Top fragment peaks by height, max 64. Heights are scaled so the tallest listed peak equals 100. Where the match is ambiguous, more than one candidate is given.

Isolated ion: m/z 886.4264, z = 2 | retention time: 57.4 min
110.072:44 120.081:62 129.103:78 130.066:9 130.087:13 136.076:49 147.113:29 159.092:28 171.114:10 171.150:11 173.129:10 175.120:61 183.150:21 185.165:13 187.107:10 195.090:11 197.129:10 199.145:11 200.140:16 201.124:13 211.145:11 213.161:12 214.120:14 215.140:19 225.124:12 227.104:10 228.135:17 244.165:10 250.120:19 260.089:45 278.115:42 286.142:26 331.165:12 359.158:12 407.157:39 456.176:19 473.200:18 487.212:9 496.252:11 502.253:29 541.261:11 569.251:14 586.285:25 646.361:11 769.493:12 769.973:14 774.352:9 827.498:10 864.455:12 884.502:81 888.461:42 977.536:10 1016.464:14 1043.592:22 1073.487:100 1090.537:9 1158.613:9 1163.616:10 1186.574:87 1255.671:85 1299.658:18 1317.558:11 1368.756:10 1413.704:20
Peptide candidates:
1. SGDVNIIGQNFMTGYR, probability 0.99
Theoretical neutral mass: 1770.8359 Da
Precursor mass error: +1.3 ppm
Explained intensity: 36%
Cleavages seen: 8 of 15
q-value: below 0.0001
Residues whose order the peaks leave open: S1-D3, Q9-M12, T13-Y15
Fragment matches: 120.081 is imm F | 136.076 is imm Y | 175.120 is y1 | 260.089 is b3 | 331.165 is a4 | 359.158 is b4 | 456.176 is b5-NH3 | 473.200 is b5 | 496.252 is y4 | 586.285 is b6 | 1016.464 is y8 | 1073.487 is y9 | 1186.574 is y10 | 1299.658 is y11 | 1413.704 is y12

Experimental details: The proteins had been digested by trypsin. Ion dissociation was performed by HCD.